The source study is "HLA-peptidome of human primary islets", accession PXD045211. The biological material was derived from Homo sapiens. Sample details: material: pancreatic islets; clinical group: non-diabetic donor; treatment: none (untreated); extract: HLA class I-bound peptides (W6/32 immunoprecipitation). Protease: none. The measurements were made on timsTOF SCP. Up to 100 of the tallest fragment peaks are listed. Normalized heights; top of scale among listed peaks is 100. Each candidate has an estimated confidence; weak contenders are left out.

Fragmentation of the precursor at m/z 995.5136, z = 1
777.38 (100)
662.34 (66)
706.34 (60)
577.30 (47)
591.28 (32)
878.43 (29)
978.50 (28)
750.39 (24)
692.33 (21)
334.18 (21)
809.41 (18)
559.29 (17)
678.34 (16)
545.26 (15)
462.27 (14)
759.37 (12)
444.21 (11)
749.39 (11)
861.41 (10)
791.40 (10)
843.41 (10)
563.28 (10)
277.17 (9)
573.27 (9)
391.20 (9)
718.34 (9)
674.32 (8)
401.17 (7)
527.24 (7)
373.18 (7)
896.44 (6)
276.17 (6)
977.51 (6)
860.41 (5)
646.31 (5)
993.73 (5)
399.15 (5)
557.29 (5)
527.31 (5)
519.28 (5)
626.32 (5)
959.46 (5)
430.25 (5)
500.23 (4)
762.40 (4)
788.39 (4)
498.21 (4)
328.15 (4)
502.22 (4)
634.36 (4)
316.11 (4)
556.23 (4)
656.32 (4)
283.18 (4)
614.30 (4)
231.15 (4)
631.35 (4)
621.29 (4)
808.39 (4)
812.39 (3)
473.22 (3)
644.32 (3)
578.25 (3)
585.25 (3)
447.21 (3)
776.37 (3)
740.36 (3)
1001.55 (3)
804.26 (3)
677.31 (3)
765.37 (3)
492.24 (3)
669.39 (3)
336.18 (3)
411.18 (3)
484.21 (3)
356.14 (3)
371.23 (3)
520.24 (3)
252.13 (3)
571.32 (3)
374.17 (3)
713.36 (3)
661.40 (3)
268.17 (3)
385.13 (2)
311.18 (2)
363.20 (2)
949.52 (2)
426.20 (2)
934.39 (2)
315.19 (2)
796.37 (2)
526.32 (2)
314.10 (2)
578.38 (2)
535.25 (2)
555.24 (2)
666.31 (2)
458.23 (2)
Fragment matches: 662.34 y6+, 809.41 y7+, 334.18 b3+, 462.27 b4+, 577.30 b5+, 706.34 b6+, 777.38 b7+, 878.43 b8+, 644.32 y6-H2O+, 791.40 y7-H2O+, 559.29 b5-H2O+, 759.37 b7-H2O+, 860.41 b8-H2O+, 678.34 a6+, 749.39 a7+, 276.17 int FK, 316.11 int DEA, 373.18 int KDE, 391.20 int FKD, 444.21 int KDEA, 520.24 int FKDE, 374.17 int KDE isotope
Assignment: SVFKDEATV
Reliability: firm
Calculated mass: 994.4971 Da
Precursor mass error: +9.2 ppm
Matched intensity: 53%
Bond coverage: 7 of 8
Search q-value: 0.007
Protein: Ran GTPase-activating protein 1 (RANGAP1, P46060)
Taxon: Homo sapiens
Precursor neutral mass: 994.506 Da
Order taken from the database: S1-V2